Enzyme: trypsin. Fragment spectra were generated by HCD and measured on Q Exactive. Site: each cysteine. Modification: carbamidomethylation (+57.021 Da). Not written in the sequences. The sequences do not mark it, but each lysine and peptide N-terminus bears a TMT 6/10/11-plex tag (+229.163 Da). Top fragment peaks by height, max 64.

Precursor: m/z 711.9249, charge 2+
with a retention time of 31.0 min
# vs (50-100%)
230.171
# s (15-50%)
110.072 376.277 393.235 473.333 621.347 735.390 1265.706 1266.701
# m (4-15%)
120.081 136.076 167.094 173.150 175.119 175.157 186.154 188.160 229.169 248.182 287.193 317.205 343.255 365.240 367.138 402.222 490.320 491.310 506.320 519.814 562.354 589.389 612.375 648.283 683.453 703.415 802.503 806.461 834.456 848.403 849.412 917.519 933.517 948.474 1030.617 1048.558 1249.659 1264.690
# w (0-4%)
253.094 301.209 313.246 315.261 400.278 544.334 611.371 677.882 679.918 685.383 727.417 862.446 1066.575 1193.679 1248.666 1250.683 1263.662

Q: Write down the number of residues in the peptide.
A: 8 residues in total.

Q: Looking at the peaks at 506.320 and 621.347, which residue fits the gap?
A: A residue mass of 115.027, that of aspartate (D), matches the observed gap of 115.027.

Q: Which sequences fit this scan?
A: YLDNVVNK - firm, 99%

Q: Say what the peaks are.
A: 230.171 is whole tag, 376.277 is y1, 621.347 is b3, 393.235 is b1, 735.390 is b4, 490.320 is y2, 834.456 is b5, 589.389 is y3, 136.076 is imm Y, 802.503 is y5, 506.320 is b2, 806.461 is a5, 365.240 is a1, 1030.617 is y7, 703.415 is prec-17(2+)

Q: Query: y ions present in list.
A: y1, y2, y3, y5 and y7.